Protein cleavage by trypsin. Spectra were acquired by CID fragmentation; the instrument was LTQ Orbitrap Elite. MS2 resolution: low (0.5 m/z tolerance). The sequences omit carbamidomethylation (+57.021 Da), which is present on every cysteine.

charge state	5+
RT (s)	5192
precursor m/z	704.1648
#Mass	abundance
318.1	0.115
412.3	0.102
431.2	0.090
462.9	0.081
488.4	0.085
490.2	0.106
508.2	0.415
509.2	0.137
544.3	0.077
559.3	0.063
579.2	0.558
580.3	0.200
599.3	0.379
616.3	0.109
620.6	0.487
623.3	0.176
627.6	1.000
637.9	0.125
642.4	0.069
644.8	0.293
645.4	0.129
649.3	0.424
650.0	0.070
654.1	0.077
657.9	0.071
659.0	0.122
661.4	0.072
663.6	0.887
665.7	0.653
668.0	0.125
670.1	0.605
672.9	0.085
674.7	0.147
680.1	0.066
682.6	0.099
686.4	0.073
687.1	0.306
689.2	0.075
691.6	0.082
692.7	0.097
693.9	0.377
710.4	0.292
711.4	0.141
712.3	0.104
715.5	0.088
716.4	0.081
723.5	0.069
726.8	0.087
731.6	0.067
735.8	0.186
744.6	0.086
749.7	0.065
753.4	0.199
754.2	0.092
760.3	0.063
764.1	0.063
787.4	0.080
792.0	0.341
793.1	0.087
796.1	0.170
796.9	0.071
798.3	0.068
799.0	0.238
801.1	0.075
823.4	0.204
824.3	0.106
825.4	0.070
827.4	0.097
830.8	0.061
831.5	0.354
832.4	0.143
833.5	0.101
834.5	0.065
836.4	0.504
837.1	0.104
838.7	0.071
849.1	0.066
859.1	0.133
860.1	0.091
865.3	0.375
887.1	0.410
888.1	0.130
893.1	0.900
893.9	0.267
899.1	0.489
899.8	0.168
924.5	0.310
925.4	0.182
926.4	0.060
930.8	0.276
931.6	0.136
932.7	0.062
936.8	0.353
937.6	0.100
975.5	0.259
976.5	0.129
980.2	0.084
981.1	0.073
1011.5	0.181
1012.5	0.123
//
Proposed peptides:
  FK(+42.01)LLGDDPKEEEKLESHLQNLSTLMAPTYK, 0.55
  (+42.01)-FKLLGDDPKEEEKLESHLQNLSTLMAPTYK, 0.40
Neutral mass: 3515.788 Da
Assignments (best match): 318.1 b(2), 412.3 y(7)++, 431.2 b(3), 490.2 y(4)-H2O, 508.2 y(4), 509.2 y(4) isotope, 544.3 b(4), 579.2 y(5), 580.3 y(5) isotope, 657.9 b(11)++, 710.4 y(6), 711.4 y(6) isotope, 823.4 y(7), 824.3 y(7) isotope, 831.5 b(7), 832.4 b(7) isotope, 836.4 b(21)+++, 865.3 b(22)+++, 924.5 y(8), 925.4 y(8) isotope, 936.8 b(24)+++, 1011.5 y(9), 1012.5 y(9) isotope